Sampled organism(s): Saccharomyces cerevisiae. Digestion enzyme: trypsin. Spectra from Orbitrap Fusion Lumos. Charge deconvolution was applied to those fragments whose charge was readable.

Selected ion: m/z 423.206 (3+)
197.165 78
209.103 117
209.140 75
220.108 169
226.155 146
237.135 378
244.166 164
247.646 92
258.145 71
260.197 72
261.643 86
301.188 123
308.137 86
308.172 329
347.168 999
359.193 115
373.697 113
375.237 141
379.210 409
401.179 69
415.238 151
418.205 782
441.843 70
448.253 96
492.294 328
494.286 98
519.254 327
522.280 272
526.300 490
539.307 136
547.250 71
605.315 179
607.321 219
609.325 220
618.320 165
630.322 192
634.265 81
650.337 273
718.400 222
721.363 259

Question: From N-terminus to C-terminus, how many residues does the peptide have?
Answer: Residue count: 12.

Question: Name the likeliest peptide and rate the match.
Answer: VHAALDNEAGDR
Certainty: 99%

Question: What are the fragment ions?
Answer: y3 +GDR 347.168, y4 +A 418.205, y5 +E 547.250, b2 +VH 237.135, b3 +A 308.172, b4 +A 379.210, b5 +L 492.294, b6 +D 607.321, b7 +N 721.363, y4-NH3 401.179, a2 209.140, int(HA) 209.103

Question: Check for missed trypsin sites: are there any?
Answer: It has none.

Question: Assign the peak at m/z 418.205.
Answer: It is y4 at m/z 418.205: the last 4 residues (AGDR), charge 1+.

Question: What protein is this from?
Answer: Altered inheritance of mitochondria protein 21 (AIM21, P40563), residues 194 to 205.